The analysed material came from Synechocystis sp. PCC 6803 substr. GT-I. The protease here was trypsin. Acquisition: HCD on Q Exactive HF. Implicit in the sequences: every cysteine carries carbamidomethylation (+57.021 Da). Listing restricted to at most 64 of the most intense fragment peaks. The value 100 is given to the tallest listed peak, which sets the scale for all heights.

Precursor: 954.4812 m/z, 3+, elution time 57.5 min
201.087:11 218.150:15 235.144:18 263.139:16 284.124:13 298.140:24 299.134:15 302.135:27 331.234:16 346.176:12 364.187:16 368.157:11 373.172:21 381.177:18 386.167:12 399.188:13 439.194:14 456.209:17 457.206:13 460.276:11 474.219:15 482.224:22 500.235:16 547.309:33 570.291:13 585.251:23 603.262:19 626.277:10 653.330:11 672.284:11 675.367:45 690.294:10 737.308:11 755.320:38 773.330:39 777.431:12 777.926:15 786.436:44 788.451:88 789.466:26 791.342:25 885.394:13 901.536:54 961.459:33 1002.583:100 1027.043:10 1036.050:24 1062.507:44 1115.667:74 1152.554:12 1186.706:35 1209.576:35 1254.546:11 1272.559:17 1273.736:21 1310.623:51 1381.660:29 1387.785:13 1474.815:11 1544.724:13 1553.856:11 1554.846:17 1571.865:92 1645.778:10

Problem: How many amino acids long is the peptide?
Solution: Residue count: 28.

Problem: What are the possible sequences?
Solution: TAEATESTPAETTPSNSALTLIQSELAK
Match confidence: 99%
Also possible: none

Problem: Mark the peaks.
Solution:
1002.583,y9
1571.865,y15
788.451,y7
1115.667,y10
901.536,y8
675.367,y6
786.436,y15^2
773.330,b8-18
1186.706,y11
547.309,y5
302.135,b3
791.342,b8
1036.050,y20^2
298.140,internal-PAE
585.251,b6-18
373.172,b4
1273.736,y12
603.262,b6
456.209,b5-18
1554.846,y15-17
1272.559,b13-18
500.235,internal-PAETT
331.234,y3
218.150,y2
777.926,y15-17^2
474.219,b5
299.134,internal-PSN
284.124,b3-18
457.206,internal-PSNSA
399.188,internal-TPAE
570.291,internal-PSNSAL
1387.785,y13
386.167,internal-PSNS
777.431,y15-18^2
1474.815,y14
460.276,y4
672.284,b7-18
1553.856,y15-18
201.087,internal-AE
1027.043,y20-18^2
690.294,b7
Probably co-isolated: YVTYATFTGDASVLEDR, charge 2, m/z 954.46; its peaks: b2 263.139, b3 364.187, y9 961.459, y10 1062.507, y11 1209.576, y12 1310.623, y13 1381.660, y14 1544.724, y15 1645.778